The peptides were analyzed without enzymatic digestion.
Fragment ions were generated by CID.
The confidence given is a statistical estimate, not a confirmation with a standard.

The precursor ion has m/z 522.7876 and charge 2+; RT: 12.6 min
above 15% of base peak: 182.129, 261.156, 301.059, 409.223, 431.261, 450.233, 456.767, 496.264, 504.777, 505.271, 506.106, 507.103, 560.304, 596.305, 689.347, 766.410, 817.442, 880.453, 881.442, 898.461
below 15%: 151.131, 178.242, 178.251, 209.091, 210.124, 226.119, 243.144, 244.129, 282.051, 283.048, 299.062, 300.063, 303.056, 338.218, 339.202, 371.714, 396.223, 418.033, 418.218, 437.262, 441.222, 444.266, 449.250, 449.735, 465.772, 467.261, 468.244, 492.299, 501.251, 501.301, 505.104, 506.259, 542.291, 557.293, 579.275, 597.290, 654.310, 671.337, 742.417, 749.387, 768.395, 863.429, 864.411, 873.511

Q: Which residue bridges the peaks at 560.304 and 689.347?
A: A difference of 129.043 is observed; it matches glutamate (E), residue mass 129.043.

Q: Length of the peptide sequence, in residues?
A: Residues: 9.

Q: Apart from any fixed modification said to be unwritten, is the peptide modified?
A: No, there is none to report.

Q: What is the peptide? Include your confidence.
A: QVKEEGINK
Certainty: near certain, 99%
Alternative assignments: none

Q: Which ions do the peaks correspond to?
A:
210.124: b2-18
243.144: y2-18
244.129: y2-17
261.156: y2
338.218: b3-18
339.202: b3-17
409.223: y7^2+
431.261: y4
441.222: b8-17^2+
449.735: b8^2+
467.261: b4-18
468.244: b4-17
542.291: y5-18
560.304: y5
596.305: b5-18
597.290: b5-17
654.310: b6-17
671.337: b6
689.347: y6
766.410: b7-18
817.442: y7
880.453: b8-18
881.442: b8-17
898.461: b8

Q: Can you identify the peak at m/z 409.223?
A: The peak at m/z 409.223 belongs to y7^2+, i.e. the last 7 residues (KEEGINK), charge 2+.